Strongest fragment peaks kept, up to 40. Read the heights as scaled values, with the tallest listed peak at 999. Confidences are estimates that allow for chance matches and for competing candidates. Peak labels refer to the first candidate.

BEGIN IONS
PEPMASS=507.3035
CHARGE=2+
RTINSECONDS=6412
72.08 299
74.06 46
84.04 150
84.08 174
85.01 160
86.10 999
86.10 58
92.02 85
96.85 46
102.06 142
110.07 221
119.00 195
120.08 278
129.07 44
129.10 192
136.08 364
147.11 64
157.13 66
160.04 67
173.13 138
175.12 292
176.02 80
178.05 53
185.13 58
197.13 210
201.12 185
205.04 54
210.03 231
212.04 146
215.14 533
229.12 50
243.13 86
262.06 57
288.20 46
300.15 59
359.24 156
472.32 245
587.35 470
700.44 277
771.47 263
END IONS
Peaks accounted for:
  175.12 y1
  288.20 y2
  359.24 y3
  472.32 y4
  587.35 y5
  700.44 y6
  771.47 y7
  243.13 b2
  102.06 a1
  215.14 a2
  157.13 int LA-CO
  185.13 int LA
  201.12 int LD-CO
  229.12 int LD
  300.15 int ALD
  84.04 imm E-H2O
  86.10 imm L/I
Possible sequences:
#1 ELALDLALR, 99%
PTMs: none | Elemental formula: C45H80N12O14 | Theoretical neutral mass: 1012.5917 Da | Bonds covered: 7 of 8 | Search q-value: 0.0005 | Organism: Pseudomonas aeruginosa | Neutral mass: 1012.592 Da

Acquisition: The sample material stems from Pseudomonas aeruginosa PAO1. Sample conditions: strain: PAO1; material: cell lysate; medium: iron-starvation medium. For digestion, trypsin was used. Instrument for these spectra: Q Exactive.